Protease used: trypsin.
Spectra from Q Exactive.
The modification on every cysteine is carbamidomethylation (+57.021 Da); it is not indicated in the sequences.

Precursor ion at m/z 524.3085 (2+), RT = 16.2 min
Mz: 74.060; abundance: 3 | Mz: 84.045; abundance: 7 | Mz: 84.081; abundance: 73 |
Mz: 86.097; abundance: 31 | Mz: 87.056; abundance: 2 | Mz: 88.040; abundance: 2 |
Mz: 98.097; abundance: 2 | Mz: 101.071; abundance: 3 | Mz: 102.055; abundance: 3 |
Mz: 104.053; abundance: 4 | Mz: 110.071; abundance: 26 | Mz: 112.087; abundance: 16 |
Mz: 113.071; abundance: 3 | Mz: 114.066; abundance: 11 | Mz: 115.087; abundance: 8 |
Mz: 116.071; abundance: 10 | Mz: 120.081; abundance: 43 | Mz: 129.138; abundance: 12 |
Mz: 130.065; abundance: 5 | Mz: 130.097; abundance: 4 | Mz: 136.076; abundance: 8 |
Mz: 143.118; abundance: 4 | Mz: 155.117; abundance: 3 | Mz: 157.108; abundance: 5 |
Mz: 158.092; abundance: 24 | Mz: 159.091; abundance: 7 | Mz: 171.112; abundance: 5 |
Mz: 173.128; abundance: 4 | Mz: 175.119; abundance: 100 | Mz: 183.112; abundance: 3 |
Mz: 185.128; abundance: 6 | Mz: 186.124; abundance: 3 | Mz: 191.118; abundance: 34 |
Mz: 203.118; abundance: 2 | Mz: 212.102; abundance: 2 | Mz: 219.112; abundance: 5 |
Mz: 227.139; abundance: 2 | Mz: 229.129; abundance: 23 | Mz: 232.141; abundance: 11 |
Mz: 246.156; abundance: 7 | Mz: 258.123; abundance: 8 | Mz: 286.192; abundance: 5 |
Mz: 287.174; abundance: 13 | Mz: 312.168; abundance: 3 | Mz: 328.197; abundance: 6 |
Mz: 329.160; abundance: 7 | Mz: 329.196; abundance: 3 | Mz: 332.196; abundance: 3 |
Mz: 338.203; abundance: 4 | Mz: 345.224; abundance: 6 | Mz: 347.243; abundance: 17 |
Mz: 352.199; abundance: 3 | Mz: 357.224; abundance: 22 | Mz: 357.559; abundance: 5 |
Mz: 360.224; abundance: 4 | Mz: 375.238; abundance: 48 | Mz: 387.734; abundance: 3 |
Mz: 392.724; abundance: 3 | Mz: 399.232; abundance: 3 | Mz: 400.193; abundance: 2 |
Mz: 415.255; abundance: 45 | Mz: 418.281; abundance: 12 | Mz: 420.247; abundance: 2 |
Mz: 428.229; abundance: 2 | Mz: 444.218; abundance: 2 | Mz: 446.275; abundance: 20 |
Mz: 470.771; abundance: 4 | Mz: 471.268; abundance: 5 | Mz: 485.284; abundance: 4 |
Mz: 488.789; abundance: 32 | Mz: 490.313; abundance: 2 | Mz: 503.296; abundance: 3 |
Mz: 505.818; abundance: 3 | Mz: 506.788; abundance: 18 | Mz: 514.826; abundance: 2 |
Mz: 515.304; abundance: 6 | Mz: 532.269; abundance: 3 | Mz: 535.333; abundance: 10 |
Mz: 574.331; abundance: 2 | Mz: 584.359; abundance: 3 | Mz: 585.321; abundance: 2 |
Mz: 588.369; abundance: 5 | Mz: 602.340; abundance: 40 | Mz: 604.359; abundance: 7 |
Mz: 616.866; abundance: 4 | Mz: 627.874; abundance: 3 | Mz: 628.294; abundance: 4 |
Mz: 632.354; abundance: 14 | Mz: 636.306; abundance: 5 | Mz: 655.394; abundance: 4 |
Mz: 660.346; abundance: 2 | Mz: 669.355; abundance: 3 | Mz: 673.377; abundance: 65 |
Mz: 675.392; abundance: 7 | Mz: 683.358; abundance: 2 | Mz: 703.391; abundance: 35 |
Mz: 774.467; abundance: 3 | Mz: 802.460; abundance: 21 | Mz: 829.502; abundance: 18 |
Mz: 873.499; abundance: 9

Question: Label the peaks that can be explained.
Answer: 175.12: y1 +R; 246.16: y2 +A; 345.22: y3 +V; 602.34: y5 +WA; 673.38: y6 +A; 829.50: y7 +K(me2); 415.26: y7^2+; 488.79: y8^2+ +F; 219.11: b2 +AF; 375.24: b3 +K(me2); 446.28: b4 +A; 632.35: b5 +W; 703.39: b6 +A; 352.20: b6^2+; 802.46: b7 +V; 873.50: b8 +A; 157.11: y1-18; 158.09: y1-17; 229.13: y2-17; 328.20: y3-17; 399.23: y4-17; 357.22: b3-18; 392.72: b7-18^2+; 191.12: a2; 347.24: a3; 418.28: a4; 604.36: a5; 675.39: a6; 774.47: a7; 515.30: parent-18^2+; 143.12: int. AV-28; 171.11: int. AV; 258.12: int. AW; 329.16: int. AWA; 428.23: int. AWAV; 485.28: int. K(me2)AWA; 112.09: immonium R-17; 120.08: immonium F; 159.09: immonium W

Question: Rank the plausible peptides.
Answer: AFK(me2)AWAVAR (confidence 90%)

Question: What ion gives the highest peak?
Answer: m/z 175.119 is due to y1, that is, the last residue (R), charge 1+.